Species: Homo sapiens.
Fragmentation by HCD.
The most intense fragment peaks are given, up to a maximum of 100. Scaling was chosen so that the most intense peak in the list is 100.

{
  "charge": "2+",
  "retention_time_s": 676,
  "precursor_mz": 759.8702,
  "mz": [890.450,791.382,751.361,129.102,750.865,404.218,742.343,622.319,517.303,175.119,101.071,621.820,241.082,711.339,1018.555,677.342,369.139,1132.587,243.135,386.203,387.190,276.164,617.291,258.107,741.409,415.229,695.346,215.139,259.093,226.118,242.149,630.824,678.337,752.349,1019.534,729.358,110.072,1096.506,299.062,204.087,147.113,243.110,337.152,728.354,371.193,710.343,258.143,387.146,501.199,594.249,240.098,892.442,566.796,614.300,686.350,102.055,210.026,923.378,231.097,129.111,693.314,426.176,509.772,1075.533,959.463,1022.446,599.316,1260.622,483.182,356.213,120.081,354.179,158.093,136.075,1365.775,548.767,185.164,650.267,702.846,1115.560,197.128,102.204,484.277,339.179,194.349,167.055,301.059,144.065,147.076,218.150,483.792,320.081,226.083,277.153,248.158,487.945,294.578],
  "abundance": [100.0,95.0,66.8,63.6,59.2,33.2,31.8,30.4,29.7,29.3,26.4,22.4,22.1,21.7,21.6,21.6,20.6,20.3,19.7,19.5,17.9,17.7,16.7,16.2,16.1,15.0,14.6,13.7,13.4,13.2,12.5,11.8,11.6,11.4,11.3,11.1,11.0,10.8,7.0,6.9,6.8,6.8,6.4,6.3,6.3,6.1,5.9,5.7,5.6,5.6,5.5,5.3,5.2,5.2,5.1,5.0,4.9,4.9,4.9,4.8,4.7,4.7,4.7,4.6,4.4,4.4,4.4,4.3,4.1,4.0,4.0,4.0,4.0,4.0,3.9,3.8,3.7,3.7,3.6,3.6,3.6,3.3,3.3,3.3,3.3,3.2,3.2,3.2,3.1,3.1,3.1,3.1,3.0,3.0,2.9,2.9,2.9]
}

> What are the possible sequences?
EEQNKVNC[Carbamidomethyl]LQTR
Match confidence: 99%

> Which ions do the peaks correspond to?
101.071 [imm(Q)], 102.055 [a1], 129.111 [imm(R)], 158.093 [y1-17], 175.119 [y1], 231.097 [a2], 240.098 [internal-EQ-18], 241.082 [b2-18], 242.149 [internal-LQ], 243.110 [internal-QN], 258.107 [internal-EQ], 259.093 [b2], 276.164 [y2], 369.139 [b3-18], 387.146 [b3], 387.190 [y6-18(2+)], 404.218 [y3], 483.182 [b4-18], 501.199 [b4], 509.772 [y8(2+)], 517.303 [y4], 566.796 [y9(2+)], 621.820 [y10-18(2+)], 622.319 [y10-17(2+)], 630.824 [y10(2+)], 677.342 [y5], 686.350 [y11-18(2+)], 695.346 [y11(2+)], 710.343 [b6-18], 711.339 [b6-17], 728.354 [b6], 750.865 [p-18(2+)], 751.361 [p-17(2+)], 791.382 [y6], 890.450 [y7], 1018.555 [y8], 1115.560 [y9-17], 1132.587 [y9]

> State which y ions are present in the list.
y1, y2, y3, y4, y5, y6, y7, y8, y9, y10 and y11.